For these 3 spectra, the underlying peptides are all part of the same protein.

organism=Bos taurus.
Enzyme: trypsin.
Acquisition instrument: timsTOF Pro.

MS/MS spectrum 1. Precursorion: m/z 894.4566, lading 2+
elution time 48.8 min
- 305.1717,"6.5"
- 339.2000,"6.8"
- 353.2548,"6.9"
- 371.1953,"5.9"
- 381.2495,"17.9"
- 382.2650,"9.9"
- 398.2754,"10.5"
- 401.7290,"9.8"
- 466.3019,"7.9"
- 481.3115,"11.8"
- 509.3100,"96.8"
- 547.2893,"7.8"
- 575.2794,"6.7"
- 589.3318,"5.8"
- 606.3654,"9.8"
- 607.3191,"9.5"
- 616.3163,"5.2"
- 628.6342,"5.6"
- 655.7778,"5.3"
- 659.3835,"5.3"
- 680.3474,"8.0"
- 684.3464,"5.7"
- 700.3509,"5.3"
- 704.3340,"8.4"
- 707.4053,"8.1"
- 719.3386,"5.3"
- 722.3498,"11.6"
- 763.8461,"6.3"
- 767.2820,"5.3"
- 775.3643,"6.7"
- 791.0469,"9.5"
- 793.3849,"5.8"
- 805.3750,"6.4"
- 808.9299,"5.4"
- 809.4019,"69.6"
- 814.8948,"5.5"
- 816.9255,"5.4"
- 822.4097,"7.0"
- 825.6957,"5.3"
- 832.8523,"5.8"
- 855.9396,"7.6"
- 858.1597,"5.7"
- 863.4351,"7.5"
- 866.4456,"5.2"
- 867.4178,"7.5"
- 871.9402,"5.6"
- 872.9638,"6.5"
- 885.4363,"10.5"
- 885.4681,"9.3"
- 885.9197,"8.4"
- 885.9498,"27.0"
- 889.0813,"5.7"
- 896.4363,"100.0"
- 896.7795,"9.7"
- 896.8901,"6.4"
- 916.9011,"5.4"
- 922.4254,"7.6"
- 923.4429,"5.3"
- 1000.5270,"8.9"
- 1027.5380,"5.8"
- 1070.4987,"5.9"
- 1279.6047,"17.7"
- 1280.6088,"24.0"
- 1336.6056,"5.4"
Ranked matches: {"(cam)-IPLQPNFQADQFQGK": "90%"}
Peak annotations:
- 305.1717,"6.5" [n/a]
- 339.2000,"6.8" [int. PLQ]
- 353.2548,"6.9" [a3+]
- 371.1953,"5.9" [n/a]
- 381.2495,"17.9" [b3+]
- 382.2650,"9.9" [n/a]
- 398.2754,"10.5" [n/a]
- 401.7290,"9.8" [n/a]
- 466.3019,"7.9" [n/a]
- 481.3115,"11.8" [a4+]
- 509.3100,"96.8" [b4+]
- 547.2893,"7.8" [n/a]
- 575.2794,"6.7" [n/a]
- 589.3318,"5.8" [b5-NH3+]
- 606.3654,"9.8" [b5+]
- 607.3191,"9.5" [y5+]
- 616.3163,"5.2" [n/a]
- 628.6342,"5.6" [n/a]
- 655.7778,"5.3" [n/a]
- 659.3835,"5.3" [n/a]
- 680.3474,"8.0" [n/a]
- 684.3464,"5.7" [n/a]
- 700.3509,"5.3" [n/a]
- 704.3340,"8.4" [y12++]
- 707.4053,"8.1" [n/a]
- 719.3386,"5.3" [n/a]
- 722.3498,"11.6" [y6+]
- 763.8461,"6.3" [n/a]
- 767.2820,"5.3" [n/a]
- 775.3643,"6.7" [y7-H2O+]
- 791.0469,"9.5" [n/a]
- 793.3849,"5.8" [y7+]
- 805.3750,"6.4" [n/a]
- 808.9299,"5.4" [n/a]
- 809.4019,"69.6" [y14++]
- 814.8948,"5.5" [n/a]
- 816.9255,"5.4" [n/a]
- 822.4097,"7.0" [n/a]
- 825.6957,"5.3" [n/a]
- 832.8523,"5.8" [n/a]
- 855.9396,"7.6" [n/a]
- 858.1597,"5.7" [n/a]
- 863.4351,"7.5" [n/a]
- 866.4456,"5.2" [n/a]
- 867.4178,"7.5" [n/a]
- 871.9402,"5.6" [n/a]
- 872.9638,"6.5" [n/a]
- 885.4363,"10.5" [n/a]
- 885.4681,"9.3" [n/a]
- 885.9197,"8.4" [n/a]
- 885.9498,"27.0" [precursor-NH3++]
- 889.0813,"5.7" [n/a]
- 896.4363,"100.0" [n/a]
- 896.7795,"9.7" [n/a]
- 896.8901,"6.4" [n/a]
- 916.9011,"5.4" [n/a]
- 922.4254,"7.6" [n/a]
- 923.4429,"5.3" [n/a]
- 1000.5270,"8.9" [n/a]
- 1027.5380,"5.8" [n/a]
- 1070.4987,"5.9" [n/a]
- 1279.6047,"17.7" [y11+]
- 1280.6088,"24.0" [y11+ iso1]
- 1336.6056,"5.4" [n/a]

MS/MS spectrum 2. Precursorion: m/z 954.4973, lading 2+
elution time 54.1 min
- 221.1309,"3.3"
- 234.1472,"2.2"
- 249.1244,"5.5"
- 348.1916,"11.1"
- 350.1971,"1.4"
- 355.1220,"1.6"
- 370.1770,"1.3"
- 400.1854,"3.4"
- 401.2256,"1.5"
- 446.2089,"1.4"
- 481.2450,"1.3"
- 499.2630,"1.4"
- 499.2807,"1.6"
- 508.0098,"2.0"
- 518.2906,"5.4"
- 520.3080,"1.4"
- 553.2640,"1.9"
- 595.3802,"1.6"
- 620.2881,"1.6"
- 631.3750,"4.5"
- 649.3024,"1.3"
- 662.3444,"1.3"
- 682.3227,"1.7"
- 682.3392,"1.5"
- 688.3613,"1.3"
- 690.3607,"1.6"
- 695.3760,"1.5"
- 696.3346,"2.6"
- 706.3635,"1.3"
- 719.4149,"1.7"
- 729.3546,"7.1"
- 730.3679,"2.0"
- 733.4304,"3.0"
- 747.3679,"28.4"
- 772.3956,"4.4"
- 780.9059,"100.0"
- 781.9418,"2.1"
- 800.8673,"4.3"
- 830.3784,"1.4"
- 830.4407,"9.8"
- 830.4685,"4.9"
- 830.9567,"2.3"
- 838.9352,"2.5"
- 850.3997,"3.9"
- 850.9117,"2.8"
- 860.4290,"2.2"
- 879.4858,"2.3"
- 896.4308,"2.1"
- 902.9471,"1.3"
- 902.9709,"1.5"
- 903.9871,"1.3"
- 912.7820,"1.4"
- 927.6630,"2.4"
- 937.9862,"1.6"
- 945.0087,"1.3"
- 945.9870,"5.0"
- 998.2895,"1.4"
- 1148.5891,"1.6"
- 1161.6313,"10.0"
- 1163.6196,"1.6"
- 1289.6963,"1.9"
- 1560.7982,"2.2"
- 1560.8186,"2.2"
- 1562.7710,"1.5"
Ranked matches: {"TFVPSSQPGQFTLGNIKS": "99%"}
Peak annotations:
- 221.1309,"3.3" [a2+]
- 234.1472,"2.2" [y2+]
- 249.1244,"5.5" [b2+]
- 348.1916,"11.1" [b3+]
- 350.1971,"1.4" [n/a]
- 355.1220,"1.6" [n/a]
- 370.1770,"1.3" [n/a]
- 400.1854,"3.4" [int. PSSQ]
- 401.2256,"1.5" [n/a]
- 446.2089,"1.4" [n/a]
- 481.2450,"1.3" [n/a]
- 499.2630,"1.4" [n/a]
- 499.2807,"1.6" [n/a]
- 508.0098,"2.0" [n/a]
- 518.2906,"5.4" [y5+]
- 520.3080,"1.4" [n/a]
- 553.2640,"1.9" [n/a]
- 595.3802,"1.6" [n/a]
- 620.2881,"1.6" [n/a]
- 631.3750,"4.5" [y6+]
- 649.3024,"1.3" [n/a]
- 662.3444,"1.3" [n/a]
- 682.3227,"1.7" [n/a]
- 682.3392,"1.5" [n/a]
- 688.3613,"1.3" [n/a]
- 690.3607,"1.6" [n/a]
- 695.3760,"1.5" [n/a]
- 696.3346,"2.6" [n/a]
- 706.3635,"1.3" [n/a]
- 719.4149,"1.7" [n/a]
- 729.3546,"7.1" [b7-H2O+]
- 730.3679,"2.0" [n/a]
- 733.4304,"3.0" [n/a]
- 747.3679,"28.4" [b7+]
- 772.3956,"4.4" [y15-NH3++]
- 780.9059,"100.0" [y15++]
- 781.9418,"2.1" [n/a]
- 800.8673,"4.3" [n/a]
- 830.3784,"1.4" [n/a]
- 830.4407,"9.8" [y16++]
- 830.4685,"4.9" [n/a]
- 830.9567,"2.3" [n/a]
- 838.9352,"2.5" [n/a]
- 850.3997,"3.9" [n/a]
- 850.9117,"2.8" [n/a]
- 860.4290,"2.2" [n/a]
- 879.4858,"2.3" [y8+]
- 896.4308,"2.1" [n/a]
- 902.9471,"1.3" [n/a]
- 902.9709,"1.5" [n/a]
- 903.9871,"1.3" [y17++]
- 912.7820,"1.4" [n/a]
- 927.6630,"2.4" [n/a]
- 937.9862,"1.6" [n/a]
- 945.0087,"1.3" [n/a]
- 945.9870,"5.0" [precursor-NH3++]
- 998.2895,"1.4" [n/a]
- 1148.5891,"1.6" [n/a]
- 1161.6313,"10.0" [y11+]
- 1163.6196,"1.6" [n/a]
- 1289.6963,"1.9" [y12+]
- 1560.7982,"2.2" [y15+]
- 1560.8186,"2.2" [n/a]
- 1562.7710,"1.5" [n/a]

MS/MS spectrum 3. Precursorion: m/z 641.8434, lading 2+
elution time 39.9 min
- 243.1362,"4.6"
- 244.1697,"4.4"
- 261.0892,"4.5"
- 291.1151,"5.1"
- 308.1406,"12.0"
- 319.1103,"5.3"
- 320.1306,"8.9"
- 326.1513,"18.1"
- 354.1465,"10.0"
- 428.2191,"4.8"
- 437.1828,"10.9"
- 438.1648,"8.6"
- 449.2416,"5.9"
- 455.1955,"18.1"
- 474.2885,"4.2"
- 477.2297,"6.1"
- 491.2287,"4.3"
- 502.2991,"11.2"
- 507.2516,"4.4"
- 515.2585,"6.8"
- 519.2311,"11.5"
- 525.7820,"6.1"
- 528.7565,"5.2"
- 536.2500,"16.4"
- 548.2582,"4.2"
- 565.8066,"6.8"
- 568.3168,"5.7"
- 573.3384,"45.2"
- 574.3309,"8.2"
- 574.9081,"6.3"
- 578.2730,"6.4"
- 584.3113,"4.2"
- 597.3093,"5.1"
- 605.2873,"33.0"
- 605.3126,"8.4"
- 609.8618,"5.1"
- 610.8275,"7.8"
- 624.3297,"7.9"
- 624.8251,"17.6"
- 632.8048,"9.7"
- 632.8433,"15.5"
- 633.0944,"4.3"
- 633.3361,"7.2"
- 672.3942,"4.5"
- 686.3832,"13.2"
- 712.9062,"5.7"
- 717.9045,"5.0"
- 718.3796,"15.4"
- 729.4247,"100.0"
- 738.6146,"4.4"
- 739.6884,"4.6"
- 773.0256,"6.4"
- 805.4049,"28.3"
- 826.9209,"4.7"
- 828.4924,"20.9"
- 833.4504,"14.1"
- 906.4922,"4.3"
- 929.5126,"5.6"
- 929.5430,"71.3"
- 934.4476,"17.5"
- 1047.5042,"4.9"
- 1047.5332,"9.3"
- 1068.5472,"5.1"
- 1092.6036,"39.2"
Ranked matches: {"W(kyn)YTVGVAGNAIK": "90%"}
Peak annotations:
- 243.1362,"4.6" [n/a]
- 244.1697,"4.4" [n/a]
- 261.0892,"4.5" [n/a]
- 291.1151,"5.1" [n/a]
- 308.1406,"12.0" [n/a]
- 319.1103,"5.3" [n/a]
- 320.1306,"8.9" [n/a]
- 326.1513,"18.1" [a2+]
- 354.1465,"10.0" [b2+]
- 428.2191,"4.8" [n/a]
- 437.1828,"10.9" [b3-H2O+]
- 438.1648,"8.6" [n/a]
- 449.2416,"5.9" [n/a]
- 455.1955,"18.1" [b3+]
- 474.2885,"4.2" [n/a]
- 477.2297,"6.1" [n/a]
- 491.2287,"4.3" [n/a]
- 502.2991,"11.2" [y5+]
- 507.2516,"4.4" [n/a]
- 515.2585,"6.8" [n/a]
- 519.2311,"11.5" [n/a]
- 525.7820,"6.1" [n/a]
- 528.7565,"5.2" [n/a]
- 536.2500,"16.4" [b4-H2O+]
- 548.2582,"4.2" [n/a]
- 565.8066,"6.8" [n/a]
- 568.3168,"5.7" [n/a]
- 573.3384,"45.2" [y6+]
- 574.3309,"8.2" [n/a]
- 574.9081,"6.3" [n/a]
- 578.2730,"6.4" [n/a]
- 584.3113,"4.2" [n/a]
- 597.3093,"5.1" [n/a]
- 605.2873,"33.0" [n/a]
- 605.3126,"8.4" [n/a]
- 609.8618,"5.1" [n/a]
- 610.8275,"7.8" [n/a]
- 624.3297,"7.9" [n/a]
- 624.8251,"17.6" [n/a]
- 632.8048,"9.7" [n/a]
- 632.8433,"15.5" [precursor-H2O++]
- 633.0944,"4.3" [n/a]
- 633.3361,"7.2" [precursor-NH3++]
- 672.3942,"4.5" [y7+]
- 686.3832,"13.2" [n/a]
- 712.9062,"5.7" [n/a]
- 717.9045,"5.0" [n/a]
- 718.3796,"15.4" [n/a]
- 729.4247,"100.0" [y8+]
- 738.6146,"4.4" [n/a]
- 739.6884,"4.6" [n/a]
- 773.0256,"6.4" [n/a]
- 805.4049,"28.3" [n/a]
- 826.9209,"4.7" [n/a]
- 828.4924,"20.9" [y9+]
- 833.4504,"14.1" [n/a]
- 906.4922,"4.3" [n/a]
- 929.5126,"5.6" [n/a]
- 929.5430,"71.3" [y10+]
- 934.4476,"17.5" [b9-H2O+]
- 1047.5042,"4.9" [n/a]
- 1047.5332,"9.3" [n/a]
- 1068.5472,"5.1" [n/a]
- 1092.6036,"39.2" [y11+]

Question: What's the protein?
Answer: Lipocalin 2 (LCN2, E1B6Z6).

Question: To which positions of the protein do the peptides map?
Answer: IPLQPNFQADQFQGK (53-67), WYTVGVAGNAIK (68-79), TFVPSSQPGQFTLGNIKS (119-136).

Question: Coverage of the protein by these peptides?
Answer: 45 of the 216 residues, or 21%.